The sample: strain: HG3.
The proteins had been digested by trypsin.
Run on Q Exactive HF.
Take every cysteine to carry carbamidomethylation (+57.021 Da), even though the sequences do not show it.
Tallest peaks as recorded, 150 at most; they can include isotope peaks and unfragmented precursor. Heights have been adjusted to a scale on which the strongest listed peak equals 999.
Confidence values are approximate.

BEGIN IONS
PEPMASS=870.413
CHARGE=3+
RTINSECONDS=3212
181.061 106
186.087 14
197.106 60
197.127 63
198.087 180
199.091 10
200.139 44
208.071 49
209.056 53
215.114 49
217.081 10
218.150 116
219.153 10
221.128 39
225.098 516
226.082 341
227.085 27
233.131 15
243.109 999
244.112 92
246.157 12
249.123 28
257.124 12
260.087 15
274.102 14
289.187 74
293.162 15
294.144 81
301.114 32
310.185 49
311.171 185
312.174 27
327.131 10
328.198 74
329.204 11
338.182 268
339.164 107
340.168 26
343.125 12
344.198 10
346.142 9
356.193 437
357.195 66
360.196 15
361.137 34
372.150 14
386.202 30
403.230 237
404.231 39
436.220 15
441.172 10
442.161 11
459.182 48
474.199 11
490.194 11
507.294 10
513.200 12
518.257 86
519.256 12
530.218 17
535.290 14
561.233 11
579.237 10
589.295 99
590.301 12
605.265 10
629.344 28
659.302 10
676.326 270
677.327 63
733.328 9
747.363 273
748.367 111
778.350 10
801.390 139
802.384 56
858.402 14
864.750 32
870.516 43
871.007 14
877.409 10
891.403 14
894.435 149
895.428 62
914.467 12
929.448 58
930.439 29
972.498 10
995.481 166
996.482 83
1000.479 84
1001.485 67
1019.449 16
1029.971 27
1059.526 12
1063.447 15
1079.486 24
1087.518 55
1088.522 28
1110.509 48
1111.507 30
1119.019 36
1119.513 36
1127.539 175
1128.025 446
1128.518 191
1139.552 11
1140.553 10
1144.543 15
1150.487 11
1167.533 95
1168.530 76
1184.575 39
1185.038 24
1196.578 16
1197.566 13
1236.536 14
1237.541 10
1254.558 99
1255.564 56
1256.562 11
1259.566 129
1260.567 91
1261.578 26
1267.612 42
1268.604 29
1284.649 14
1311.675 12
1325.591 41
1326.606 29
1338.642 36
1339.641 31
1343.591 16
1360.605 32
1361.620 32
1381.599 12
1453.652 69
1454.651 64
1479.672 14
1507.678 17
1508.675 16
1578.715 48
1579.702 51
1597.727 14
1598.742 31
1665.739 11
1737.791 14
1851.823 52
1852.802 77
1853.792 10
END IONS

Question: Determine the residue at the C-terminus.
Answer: K (lysine).

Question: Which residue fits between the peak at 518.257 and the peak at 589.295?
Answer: Measured gap 71.038 versus residue mass 71.037: a match to alanine (A).

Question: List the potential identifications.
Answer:
1. QNIPVFERGDGAASGDTFASADNAAK: firm, 99%

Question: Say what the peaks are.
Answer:
218.150 → y2 +AK
289.187 → y3 +A
403.230 → y4 +N
518.257 → y5 +D
589.295 → y6 +A
676.326 → y7 +S
747.363 → y8 +A
894.435 → y9 +F
995.481 → y10 +T
1110.509 → y11 +D
1167.533 → y12 +G
1254.558 → y13 +S
1325.591 → y14 +A
1453.652 → y16 +GA
891.403 → y19^2 +RGD
243.109 → b2 +QN
356.193 → b3 +I
858.402 → b17^2
200.139 → y2-18
386.202 → y4-17
659.302 → y7-17
877.409 → y9-17
1119.019 → y23-17^2
225.098 → b2-18
226.082 → b2-17
338.182 → b3-18
339.164 → b3-17
436.220 → b4-17
535.290 → b5-17
1139.552 → b10-17
1196.578 → b11-17
1267.612 → b12-17
1338.642 → b13-17
1597.727 → b16-17
215.114 → a2
328.198 → a3
186.087 → internal NA
197.127 → internal PV
217.081 → internal DT
221.128 → internal TF-28
249.123 → internal TF
257.124 → internal NAA
260.087 → internal SGD
274.102 → internal GDT
301.114 → internal ADN
344.198 → internal PVF
361.137 → internal SGDT
372.150 → internal ADNA
629.344 → internal PVFER
219.153 → y2 13C
227.085 → b2-17 13C
244.112 → b2 13C
329.204 → a3 13C
340.168 → b3-17 13C
357.195 → b3 13C
404.231 → y4 13C
519.256 → y5 13C
590.301 → y6 13C
677.327 → y7 13C
748.367 → y8 13C
996.482 → y10 13C
1111.507 → y11 13C
1119.513 → y23-17^2 13C
1140.553 → b10-17 13C
1168.530 → y12 13C
1255.564 → y13 13C
1256.562 → y13 13C2
1326.606 → y14 13C
1339.641 → b13-17 13C
1454.651 → y16 13C

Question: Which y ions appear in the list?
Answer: y2, y3, y4, y5, y6, y7, y8, y9, y10, y11, y12, y13, y14, y16 and y19.